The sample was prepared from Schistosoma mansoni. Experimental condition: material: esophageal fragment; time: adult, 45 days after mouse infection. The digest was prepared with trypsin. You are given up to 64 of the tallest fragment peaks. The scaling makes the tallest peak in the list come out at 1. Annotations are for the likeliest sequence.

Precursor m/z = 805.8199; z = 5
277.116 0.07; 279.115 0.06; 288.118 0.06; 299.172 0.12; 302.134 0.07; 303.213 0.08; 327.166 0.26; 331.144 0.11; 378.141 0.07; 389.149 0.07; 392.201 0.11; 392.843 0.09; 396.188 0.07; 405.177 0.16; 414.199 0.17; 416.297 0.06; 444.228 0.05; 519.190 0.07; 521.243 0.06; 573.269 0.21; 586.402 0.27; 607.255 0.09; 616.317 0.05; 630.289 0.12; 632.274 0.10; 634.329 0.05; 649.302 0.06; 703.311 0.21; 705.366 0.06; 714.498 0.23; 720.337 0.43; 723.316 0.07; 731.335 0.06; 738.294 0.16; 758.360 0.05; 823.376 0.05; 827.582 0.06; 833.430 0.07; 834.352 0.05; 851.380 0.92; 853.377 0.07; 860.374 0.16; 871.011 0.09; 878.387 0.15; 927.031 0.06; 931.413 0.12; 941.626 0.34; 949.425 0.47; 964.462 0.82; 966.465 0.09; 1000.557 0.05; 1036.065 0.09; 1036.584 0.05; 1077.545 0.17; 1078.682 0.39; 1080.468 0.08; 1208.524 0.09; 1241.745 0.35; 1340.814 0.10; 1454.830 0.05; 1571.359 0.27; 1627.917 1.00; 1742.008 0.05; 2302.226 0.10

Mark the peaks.
303.213 -> y2, 416.297 -> y3, 586.402 -> y5, 714.498 -> y6, 827.582 -> y7, 941.626 -> y8, 1078.682 -> y9, 1241.745 -> y10, 1340.814 -> y11, 1627.917 -> y14, 871.011 -> y15++, 1000.557 -> y17++, 444.228 -> b4, 573.269 -> b5, 720.337 -> b6, 851.380 -> b7, 964.462 -> b8, 1077.545 -> b9, 703.311 -> b6-NH3, 834.352 -> b7-NH3, 277.116 -> internal EF, 279.115 -> internal FM, 288.118 -> internal GTE, 299.172 -> internal QIG, 302.134 -> internal TEA, 327.166 -> internal PTGA, 331.144 -> internal AMQ, 389.149 -> internal MQE, 392.201 -> internal FMI, 405.177 -> internal QEF, 414.199 -> internal PTGAS, 521.243 -> internal EFMI

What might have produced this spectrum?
{"LAMQEFMILPTGASSFTEAMQIGTEVYHNLKAVIKR": "high"}

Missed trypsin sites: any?
n = 2; after K31 and K35.

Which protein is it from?
Enolase (ENO, Q27877), residues 163 to 198; number of other genes with the same peptide: 1.

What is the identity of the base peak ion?
It is y14 at m/z 1627.917: the last 14 residues (GTEVYHNLKAVIKR), charge 1+.